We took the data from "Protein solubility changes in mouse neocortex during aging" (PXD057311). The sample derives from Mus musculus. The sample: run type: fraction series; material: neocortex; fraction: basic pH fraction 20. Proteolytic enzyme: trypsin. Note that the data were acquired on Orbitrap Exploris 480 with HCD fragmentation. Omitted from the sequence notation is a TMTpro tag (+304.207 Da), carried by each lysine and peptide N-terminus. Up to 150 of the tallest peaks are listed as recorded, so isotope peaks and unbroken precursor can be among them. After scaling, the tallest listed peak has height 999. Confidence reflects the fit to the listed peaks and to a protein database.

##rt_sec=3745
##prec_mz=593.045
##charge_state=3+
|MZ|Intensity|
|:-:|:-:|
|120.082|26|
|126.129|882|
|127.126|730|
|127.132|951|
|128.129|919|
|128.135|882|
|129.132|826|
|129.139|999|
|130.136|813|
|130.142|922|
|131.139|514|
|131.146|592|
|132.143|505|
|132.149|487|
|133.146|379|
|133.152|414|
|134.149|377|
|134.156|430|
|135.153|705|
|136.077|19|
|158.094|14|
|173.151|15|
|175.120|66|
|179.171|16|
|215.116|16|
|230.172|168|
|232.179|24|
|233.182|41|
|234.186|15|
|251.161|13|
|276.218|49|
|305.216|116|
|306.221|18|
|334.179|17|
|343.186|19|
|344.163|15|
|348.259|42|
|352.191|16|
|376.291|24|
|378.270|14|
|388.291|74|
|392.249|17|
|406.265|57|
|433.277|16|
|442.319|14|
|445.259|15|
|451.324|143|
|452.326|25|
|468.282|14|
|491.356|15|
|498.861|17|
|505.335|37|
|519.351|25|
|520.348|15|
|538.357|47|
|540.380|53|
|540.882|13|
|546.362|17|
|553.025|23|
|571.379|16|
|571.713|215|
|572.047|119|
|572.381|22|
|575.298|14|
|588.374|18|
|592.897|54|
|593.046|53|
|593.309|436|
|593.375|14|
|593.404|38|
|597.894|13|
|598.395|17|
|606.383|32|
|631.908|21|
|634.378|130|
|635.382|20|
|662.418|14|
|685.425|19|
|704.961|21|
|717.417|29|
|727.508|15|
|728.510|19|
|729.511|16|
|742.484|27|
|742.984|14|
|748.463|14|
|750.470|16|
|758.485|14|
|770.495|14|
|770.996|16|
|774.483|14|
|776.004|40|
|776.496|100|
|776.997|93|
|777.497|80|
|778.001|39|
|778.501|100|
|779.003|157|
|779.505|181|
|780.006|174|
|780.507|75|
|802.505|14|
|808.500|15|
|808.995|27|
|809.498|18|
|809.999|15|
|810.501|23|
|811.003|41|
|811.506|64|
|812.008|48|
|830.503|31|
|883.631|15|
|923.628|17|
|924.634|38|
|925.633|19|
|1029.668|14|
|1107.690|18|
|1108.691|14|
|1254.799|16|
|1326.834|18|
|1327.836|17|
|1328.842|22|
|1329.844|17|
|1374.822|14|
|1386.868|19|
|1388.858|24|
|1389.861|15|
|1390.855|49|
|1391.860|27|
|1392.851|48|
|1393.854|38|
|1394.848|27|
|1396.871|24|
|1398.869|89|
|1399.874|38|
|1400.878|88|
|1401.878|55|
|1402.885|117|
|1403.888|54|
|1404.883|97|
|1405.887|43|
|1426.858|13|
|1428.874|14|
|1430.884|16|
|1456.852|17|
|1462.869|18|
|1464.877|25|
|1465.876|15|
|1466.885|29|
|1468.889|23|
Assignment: TLDM[+15.9949]IKK (prob. 90%)
Molecular formula: C61[13C]21H144N12[15N]6O21S; Calculated mass: 1776.1001 Da; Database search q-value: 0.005; Protein: Endoplasmin (Hsp90b1, P08113); Protein positions: 468-474; Neutral mass: 1776.113 Da; Order not shown by the fragments: none
Peak labels: 451.32 -> y1 | 883.63 -> y2 | 442.32 -> y2 2+ | 498.86 -> y3 2+ | 406.27 -> b1 | 519.35 -> b2 | 634.38 -> b3 | 717.42 -> b4-CH4SO | 830.50 -> b5-CH4SO | 378.27 -> a1 | 491.36 -> a2 | 606.38 -> a3 | 571.71 -> precursor-CH4SO 3+ | 593.05 -> precursor 3+ | 305.22 -> intact tag | 126.13 -> reporter ion | 127.13 -> reporter ion | 127.13 -> reporter ion | 128.13 -> reporter ion | 128.14 -> reporter ion | 129.13 -> reporter ion | 129.14 -> reporter ion | 130.14 -> reporter ion | 130.14 -> reporter ion | 131.14 -> reporter ion | 131.15 -> reporter ion | 132.14 -> reporter ion | 132.15 -> reporter ion | 133.15 -> reporter ion | 133.15 -> reporter ion | 134.15 -> reporter ion | 134.16 -> reporter ion | 135.15 -> reporter ion | 306.22 -> intact tag isotope | 452.33 -> y1 isotope | 572.05 -> precursor-CH4SO 3+ isotope | 572.38 -> precursor-CH4SO 3+ 2nd isotope | 593.38 -> precursor 3+ isotope | 635.38 -> b3 isotope